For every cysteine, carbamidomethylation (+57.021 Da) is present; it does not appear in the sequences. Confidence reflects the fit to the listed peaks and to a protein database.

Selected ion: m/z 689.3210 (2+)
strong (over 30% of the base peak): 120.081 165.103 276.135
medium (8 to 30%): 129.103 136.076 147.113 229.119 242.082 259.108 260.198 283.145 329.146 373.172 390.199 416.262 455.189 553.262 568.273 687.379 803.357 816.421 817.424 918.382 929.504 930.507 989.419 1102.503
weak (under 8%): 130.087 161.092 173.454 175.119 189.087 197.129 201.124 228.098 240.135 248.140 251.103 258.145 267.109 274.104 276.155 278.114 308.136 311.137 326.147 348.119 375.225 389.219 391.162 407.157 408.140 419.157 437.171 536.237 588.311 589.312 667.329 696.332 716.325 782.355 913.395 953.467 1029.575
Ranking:
1. FQIADSYYNEK	99%
Molecular formula: C63H88N14O21
Theoretical neutral mass: 1376.6248 Da
Backbone bonds with an ion: 9 of 10
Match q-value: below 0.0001
From protein: Tetratricopeptide repeat protein (HMPREF0397_1026, D5RCU1)
Location: 618-628
Organism: Fusobacterium nucleatum
Labelled peaks: 147.113 (y1), 276.155 (y2), 390.199 (y3), 553.262 (y4), 716.325 (y5), 803.357 (y6), 918.382 (y7), 989.419 (y8), 276.135 (b2), 389.219 (b3), 129.103 (y1-H2O), 130.087 (y1-NH3), 258.145 (y2-H2O), 373.172 (y3-NH3), 536.237 (y4-NH3), 259.108 (b2-NH3), 248.140 (a2), 251.103 (int SY), 274.104 (int ADS), 278.114 (int YN), 407.157 (int YNE), 437.171 (int ADSY), 120.081 (imm. F), 136.076 (imm. Y)
Likely also present: TSHEIQKVEVMDYEDLK, charge 3, m/z 688.67; its peaks: 189.087 (b2), 260.198 (y2), 326.147 (b3), 375.225 (y3), 455.189 (b4), 568.273 (b5), 667.329 (y5), 696.332 (b6), 782.355 (y6), 913.395 (y7)

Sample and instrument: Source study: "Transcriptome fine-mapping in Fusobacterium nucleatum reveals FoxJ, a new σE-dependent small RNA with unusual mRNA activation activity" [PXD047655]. Organism: Fusobacterium nucleatum subsp. nucleatum ATCC 23726. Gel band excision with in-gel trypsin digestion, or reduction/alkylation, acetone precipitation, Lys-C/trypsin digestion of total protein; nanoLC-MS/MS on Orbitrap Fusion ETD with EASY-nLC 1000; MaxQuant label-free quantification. Protein digestion was performed with trypsin. The mass spectrometer used was Orbitrap Fusion, with HCD as the fragmentation method.